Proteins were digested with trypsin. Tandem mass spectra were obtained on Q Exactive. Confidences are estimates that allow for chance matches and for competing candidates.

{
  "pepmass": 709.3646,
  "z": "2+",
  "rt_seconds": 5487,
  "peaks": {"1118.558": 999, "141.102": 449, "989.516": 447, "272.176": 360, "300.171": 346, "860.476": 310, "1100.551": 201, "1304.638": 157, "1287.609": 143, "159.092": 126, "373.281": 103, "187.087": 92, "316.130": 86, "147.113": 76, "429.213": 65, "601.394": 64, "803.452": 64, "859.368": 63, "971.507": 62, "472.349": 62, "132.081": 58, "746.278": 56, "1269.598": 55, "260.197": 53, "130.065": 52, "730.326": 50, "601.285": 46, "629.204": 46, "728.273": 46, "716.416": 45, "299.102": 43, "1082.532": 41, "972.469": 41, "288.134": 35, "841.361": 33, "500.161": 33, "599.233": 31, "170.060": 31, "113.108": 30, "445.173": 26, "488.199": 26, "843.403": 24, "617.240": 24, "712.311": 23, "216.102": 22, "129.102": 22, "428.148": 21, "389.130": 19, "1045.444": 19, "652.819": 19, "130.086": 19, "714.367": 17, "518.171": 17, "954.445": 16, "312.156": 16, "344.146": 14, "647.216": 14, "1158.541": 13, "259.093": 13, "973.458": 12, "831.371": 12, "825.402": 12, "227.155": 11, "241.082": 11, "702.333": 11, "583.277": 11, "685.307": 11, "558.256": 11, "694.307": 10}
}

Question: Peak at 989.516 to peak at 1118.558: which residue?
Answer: Peak-to-peak difference 129.042; matches glutamate (E), residue mass 129.043.

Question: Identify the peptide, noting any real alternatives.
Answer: IWEEGSDEVLIK
How sure: almost certain, 99%

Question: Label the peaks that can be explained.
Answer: 129.102 y1-H2O, 130.086 y1-NH3, 147.113 y1, 159.092 imm(W), 241.082 int(EE-H2O), 259.093 int(EE), 260.197 y2, 272.176 a2, 288.134 int(WE-CO), 300.171 b2, 316.130 int(WE), 344.146 int(DEV), 373.281 y3, 389.130 int(EGSD), 429.213 b3, 445.173 int(WEE), 472.349 y4, 558.256 b4, 601.394 y5, 652.819 y11 2+, 716.416 y6, 803.452 y7, 860.476 y8, 971.507 y9-H2O, 989.516 y9, 1045.444 b9, 1100.551 y10-H2O, 1118.558 y10, 1158.541 b10, 1287.609 y11-NH3, 1304.638 y11

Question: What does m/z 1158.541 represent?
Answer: The annotation at m/z 1158.541 is b10, which stands for the first 10 residues (IWEEGSDEVL), charge 1+.